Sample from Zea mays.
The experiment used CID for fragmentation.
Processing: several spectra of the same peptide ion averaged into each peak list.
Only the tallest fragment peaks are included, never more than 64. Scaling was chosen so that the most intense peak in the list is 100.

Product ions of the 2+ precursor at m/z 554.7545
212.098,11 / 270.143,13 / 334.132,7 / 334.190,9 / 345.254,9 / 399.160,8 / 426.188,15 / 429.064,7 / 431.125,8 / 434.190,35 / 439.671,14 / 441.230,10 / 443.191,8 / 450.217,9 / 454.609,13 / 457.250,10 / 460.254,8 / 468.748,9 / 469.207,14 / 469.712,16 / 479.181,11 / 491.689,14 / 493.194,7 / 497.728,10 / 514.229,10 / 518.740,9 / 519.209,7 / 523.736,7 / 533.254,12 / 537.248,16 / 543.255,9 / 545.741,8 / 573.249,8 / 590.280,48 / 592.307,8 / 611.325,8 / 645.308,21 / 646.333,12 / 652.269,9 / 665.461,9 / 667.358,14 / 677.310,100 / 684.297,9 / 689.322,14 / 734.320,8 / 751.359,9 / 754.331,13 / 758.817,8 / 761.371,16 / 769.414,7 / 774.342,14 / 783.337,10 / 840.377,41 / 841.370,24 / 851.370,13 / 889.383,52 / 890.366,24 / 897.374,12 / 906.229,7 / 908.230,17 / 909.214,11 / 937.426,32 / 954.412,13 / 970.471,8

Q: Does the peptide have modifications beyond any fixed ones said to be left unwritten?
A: No, none to report.

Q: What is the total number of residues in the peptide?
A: It has 12 residues.

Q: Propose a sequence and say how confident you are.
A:
* GGGPYSGVSDGR 0.99

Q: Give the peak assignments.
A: internal-GGP (212.098), y4 (434.190), y9++ (469.207), y9++ iso1 (469.712), y10++ (497.728), b6 (519.209), y5 (533.254), prec-H2O++ (545.741), y6-NH3 (573.249), y6 (590.280), y7 (677.310), y8 (840.377), y8 iso1 (841.370), y9 (937.426)